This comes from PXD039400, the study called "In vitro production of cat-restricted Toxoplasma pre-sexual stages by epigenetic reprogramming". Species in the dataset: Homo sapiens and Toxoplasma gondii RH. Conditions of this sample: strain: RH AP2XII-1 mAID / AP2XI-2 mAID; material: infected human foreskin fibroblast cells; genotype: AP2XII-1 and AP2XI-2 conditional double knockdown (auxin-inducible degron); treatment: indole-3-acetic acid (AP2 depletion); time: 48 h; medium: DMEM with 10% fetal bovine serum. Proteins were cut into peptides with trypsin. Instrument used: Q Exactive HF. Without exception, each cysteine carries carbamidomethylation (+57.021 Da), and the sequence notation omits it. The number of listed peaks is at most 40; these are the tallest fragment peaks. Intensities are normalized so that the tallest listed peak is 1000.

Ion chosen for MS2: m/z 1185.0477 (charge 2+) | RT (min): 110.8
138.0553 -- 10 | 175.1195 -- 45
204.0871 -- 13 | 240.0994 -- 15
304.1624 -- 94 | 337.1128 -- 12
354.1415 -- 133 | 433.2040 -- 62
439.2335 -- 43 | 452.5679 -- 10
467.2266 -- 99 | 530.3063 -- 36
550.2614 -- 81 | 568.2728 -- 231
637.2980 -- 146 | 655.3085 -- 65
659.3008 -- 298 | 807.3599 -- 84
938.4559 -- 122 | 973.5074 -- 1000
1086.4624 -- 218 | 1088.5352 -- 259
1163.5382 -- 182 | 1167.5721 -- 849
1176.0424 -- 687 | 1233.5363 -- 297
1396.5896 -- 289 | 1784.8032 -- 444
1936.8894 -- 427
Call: [-17.0265]-QQNLTSSTLYFQCRPEEER
Conf.: 99%
PTMs: cyclisation to pyroglutamate on the N-terminus
Formula: C100H153N29O36S
Theoretical neutral mass: 2368.0754 Da
Error: +2.3 ppm
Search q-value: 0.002
From protein: SAG-related sequence protein SRS48K (TGVEG_441960, V4YIR2)
Position in protein: 138-156
Species: Toxoplasma gondii
Matched peaks: 1176.0424 precursor-H2O^2; 1784.8032 y14-NH3; 1936.8894 b16; 659.3008 y5; 1233.5363 y9-NH3; 1396.5896 y10-NH3; 568.2728 b5; 1086.4624 y8-NH3; 637.2980 b6-H2O; 354.1415 b3; 938.4559 b9-H2O; 467.2266 b4; 304.1624 y2; 550.2614 b5-H2O; 655.3085 b6; 433.2040 y3; 175.1195 y1; 439.2335 a4; 240.0994 b2; 337.1128 b3-NH3